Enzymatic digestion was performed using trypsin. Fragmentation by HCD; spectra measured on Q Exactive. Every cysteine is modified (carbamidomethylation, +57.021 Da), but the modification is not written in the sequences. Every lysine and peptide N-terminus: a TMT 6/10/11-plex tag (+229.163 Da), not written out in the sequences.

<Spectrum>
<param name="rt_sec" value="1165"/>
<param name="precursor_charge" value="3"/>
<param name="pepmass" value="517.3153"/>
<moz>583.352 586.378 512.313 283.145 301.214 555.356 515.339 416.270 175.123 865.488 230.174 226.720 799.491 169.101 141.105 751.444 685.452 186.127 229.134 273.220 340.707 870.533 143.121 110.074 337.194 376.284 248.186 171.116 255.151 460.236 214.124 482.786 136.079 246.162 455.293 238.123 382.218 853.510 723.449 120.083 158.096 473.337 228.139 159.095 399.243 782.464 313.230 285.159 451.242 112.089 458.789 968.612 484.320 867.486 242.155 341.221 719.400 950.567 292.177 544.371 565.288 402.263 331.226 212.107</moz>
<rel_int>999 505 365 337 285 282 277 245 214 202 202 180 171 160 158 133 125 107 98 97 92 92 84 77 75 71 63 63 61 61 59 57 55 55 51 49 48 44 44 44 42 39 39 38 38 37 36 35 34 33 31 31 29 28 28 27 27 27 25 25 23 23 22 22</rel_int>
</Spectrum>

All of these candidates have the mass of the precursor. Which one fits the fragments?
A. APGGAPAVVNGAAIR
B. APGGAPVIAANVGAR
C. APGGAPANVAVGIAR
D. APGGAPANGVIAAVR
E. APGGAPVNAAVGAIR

The peptide is APGGAPANVAVGIAR (C).

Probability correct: 0.99
Fragment annotation: 112.09 -> imm R-NH3 | 141.11 -> int(AP-CO) | 143.12 -> int(VA-CO) | 158.10 -> y(1)-NH3 | 169.10 -> int(AP) | 171.12 -> int(VA) | 175.12 -> y(1) | 186.13 -> int(NV-CO) | 212.11 -> int(PGG) | 214.12 -> int(NV) | 228.14 -> int(AVG) | 229.13 -> y(2)-NH3 | 230.17 -> tag ion | 242.16 -> int(GIA) | 246.16 -> y(2) | 273.22 -> a(1) | 283.15 -> int(PAN) | 285.16 -> int(ANV) | 301.21 -> b(1) | 341.22 -> int(AVGI) | 382.22 -> int(PANV) | 399.24 -> y(4)-NH3 | 416.27 -> y(4) | 451.24 -> int(PGGAPA) | 455.29 -> b(3) | 484.32 -> a(4) | 512.31 -> b(4) | 515.34 -> y(5) | 555.36 -> a(5) | 583.35 -> b(5) | 586.38 -> y(6) | 685.45 -> y(7) | 723.45 -> a(7) | 751.44 -> b(7) | 782.46 -> y(8)-NH3 | 799.49 -> y(8) | 853.51 -> y(9)-NH3 | 865.49 -> b(8) | 870.53 -> y(9) | 950.57 -> y(10)-NH3